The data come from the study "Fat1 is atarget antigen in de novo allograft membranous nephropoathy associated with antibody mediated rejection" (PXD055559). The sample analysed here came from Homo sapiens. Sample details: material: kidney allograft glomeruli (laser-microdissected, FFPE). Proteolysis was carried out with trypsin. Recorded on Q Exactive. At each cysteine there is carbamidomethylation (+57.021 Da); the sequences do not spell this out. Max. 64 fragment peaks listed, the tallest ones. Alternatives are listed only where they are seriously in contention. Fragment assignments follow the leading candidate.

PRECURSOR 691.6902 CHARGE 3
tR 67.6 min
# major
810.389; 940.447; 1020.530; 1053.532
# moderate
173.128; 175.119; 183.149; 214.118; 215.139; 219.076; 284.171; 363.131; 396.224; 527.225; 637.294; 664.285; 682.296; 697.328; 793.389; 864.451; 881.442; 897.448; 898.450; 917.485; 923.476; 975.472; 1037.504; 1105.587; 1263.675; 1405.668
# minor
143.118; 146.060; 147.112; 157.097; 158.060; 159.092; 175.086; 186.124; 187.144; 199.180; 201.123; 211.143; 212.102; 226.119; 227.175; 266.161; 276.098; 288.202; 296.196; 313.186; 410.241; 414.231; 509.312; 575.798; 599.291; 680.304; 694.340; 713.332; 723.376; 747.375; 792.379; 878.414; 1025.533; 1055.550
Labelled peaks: nothing assigned
Rank 1: no confident match
Measured neutral mass: 2072.049 Da